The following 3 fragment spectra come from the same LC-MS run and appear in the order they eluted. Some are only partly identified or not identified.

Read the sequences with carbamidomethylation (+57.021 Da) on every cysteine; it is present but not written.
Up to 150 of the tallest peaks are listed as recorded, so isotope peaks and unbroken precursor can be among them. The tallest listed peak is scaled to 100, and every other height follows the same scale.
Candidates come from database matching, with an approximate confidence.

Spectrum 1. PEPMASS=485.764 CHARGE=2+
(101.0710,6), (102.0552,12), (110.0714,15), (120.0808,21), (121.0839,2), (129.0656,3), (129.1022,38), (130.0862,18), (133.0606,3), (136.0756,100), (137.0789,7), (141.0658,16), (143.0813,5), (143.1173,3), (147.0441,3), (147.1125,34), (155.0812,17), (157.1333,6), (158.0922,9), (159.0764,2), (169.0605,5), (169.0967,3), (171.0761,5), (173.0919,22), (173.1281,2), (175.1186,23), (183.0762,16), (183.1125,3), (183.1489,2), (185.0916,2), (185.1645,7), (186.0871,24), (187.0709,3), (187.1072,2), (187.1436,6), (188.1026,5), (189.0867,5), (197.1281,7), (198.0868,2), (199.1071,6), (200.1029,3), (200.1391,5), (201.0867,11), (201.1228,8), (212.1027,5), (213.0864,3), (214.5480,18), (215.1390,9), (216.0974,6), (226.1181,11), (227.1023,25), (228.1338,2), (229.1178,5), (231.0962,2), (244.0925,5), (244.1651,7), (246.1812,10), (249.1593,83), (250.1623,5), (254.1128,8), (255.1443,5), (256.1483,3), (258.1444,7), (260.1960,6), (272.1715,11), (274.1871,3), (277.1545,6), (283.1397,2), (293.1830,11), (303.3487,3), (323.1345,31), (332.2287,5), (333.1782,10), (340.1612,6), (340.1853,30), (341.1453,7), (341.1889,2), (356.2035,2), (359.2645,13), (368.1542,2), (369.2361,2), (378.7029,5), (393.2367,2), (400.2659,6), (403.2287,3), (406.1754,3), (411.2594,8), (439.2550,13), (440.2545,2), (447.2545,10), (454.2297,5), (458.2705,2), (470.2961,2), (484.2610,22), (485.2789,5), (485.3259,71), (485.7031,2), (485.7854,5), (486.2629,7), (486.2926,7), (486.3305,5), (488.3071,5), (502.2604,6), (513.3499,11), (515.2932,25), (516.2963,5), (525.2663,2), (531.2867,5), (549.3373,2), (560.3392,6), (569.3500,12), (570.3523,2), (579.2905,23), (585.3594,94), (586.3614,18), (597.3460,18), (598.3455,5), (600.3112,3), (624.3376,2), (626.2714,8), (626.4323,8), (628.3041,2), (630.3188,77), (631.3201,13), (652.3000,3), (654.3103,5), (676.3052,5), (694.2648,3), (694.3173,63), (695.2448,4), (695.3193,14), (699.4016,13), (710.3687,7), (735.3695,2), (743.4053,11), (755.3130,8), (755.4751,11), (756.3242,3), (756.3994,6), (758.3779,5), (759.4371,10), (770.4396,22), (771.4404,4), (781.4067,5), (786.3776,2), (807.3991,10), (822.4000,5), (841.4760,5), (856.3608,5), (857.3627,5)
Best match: EAANPELVK
Confidence: very strong, 99%
Next best: none found
Annotated peaks:
  102.0552 a_1
  129.1022 y_1-18
  130.0862 y_1-17
  147.1125 y_1
  173.0919 a_2
  183.0762 b_2-18
  201.0867 b_2
  246.1812 y_2
  254.1128 b_3-18
  283.1397 int ANP
  293.1830 y_5(2+)
  323.1345 int NPE-18
  340.1853 int PEL
  341.1453 int NPE
  341.1889 int PEL+i
  359.2645 y_3
  368.1542 b_4-18
  439.2550 int PELV
  440.2545 int PELV+i
  454.2297 int NPEL
  470.2961 y_4-18
  488.3071 y_4
  585.3594 y_5
  586.3614 y_5+i
  699.4016 y_6
  770.4396 y_7
  771.4404 y_7+i
  841.4760 y_8

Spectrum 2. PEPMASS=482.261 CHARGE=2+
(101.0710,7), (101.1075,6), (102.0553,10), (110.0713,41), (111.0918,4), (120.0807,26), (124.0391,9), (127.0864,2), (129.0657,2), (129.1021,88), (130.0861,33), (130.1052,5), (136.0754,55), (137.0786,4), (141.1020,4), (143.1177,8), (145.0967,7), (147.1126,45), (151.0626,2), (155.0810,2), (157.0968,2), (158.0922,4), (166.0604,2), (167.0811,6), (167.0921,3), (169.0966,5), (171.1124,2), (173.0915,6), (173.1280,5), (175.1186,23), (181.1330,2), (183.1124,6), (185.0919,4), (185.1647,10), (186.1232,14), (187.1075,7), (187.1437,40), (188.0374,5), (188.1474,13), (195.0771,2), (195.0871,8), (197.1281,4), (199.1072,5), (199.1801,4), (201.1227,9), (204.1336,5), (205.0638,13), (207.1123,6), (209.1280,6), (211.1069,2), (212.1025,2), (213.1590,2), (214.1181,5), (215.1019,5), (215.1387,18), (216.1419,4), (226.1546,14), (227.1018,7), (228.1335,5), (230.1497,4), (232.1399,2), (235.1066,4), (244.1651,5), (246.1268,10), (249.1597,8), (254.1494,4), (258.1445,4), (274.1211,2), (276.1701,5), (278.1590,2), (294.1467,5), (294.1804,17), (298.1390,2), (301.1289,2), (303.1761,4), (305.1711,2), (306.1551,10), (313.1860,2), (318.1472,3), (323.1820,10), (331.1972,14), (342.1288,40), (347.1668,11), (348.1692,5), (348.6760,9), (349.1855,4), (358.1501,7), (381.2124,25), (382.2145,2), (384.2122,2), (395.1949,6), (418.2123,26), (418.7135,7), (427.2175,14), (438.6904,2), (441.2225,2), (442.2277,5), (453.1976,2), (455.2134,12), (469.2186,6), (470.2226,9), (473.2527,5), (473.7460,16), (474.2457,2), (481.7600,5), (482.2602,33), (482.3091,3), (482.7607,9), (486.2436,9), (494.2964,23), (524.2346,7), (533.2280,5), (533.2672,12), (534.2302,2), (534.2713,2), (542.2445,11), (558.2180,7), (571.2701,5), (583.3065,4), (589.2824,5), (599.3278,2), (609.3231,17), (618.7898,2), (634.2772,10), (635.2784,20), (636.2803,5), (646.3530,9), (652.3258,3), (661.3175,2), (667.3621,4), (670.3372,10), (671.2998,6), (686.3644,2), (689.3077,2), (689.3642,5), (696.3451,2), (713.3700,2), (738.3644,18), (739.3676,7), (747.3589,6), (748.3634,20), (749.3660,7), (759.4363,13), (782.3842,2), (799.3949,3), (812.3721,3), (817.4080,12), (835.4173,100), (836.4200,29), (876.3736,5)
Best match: KPEDISFK
Confidence: very strong, 98%
Next best: none found
Annotated peaks:
  101.1075 a_1
  102.0553 Imm-E
  120.0807 Imm-F
  129.1021 y_1-18
  130.0861 y_1-17
  130.1052 y_1-18+i
  147.1126 y_1
  209.1280 b_2-17
  226.1546 b_2
  227.1018 b_4-17(2+)
  276.1701 y_2-18
  294.1804 y_2
  342.1288 int PED
  381.2124 y_3
  382.2145 y_3+i
  418.2123 y_7(2+)
  418.7135 y_7(2+)+i
  442.2277 a_4
  453.1976 b_4-17
  455.2134 int PEDI
  470.2226 b_4
  473.2527 precursor-18(2+)
  473.7460 precursor-17(2+)
  474.2457 precursor-17(2+)+i
  482.2602 precursor(2+)
  482.7607 precursor(2+)+i
  494.2964 y_4
  542.2445 int PEDIS
  583.3065 b_5
  609.3231 y_5
  652.3258 b_6-18
  670.3372 b_6
  689.3077 int PEDISF
  738.3644 y_6
  739.3676 y_6+i
  799.3949 b_7-18
  817.4080 b_7
  835.4173 y_7
  836.4200 y_7+i

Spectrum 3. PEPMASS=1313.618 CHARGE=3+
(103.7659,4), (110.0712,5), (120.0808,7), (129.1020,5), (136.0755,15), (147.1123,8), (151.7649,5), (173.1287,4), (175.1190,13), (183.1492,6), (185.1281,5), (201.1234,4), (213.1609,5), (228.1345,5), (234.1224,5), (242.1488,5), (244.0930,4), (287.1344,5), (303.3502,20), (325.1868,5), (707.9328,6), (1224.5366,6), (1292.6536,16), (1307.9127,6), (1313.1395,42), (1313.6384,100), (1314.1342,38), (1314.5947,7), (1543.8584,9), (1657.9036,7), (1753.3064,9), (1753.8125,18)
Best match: no peptide assigned

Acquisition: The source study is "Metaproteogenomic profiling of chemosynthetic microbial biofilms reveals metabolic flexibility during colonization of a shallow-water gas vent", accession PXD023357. Sample details: organism: microbial mat metagenome (Epsilon- and Gammaproteobacteria); material: filamentous microbial biofilm; setting: shallow-water marine gas vent, about 3 m depth; extract: total protein, Laemmli buffer and urea, in-gel trypsin digest; method: label-free nanoLC-MS/MS, C18, Q Exactive HF, data-dependent acquisition. Proteolytic enzyme: trypsin.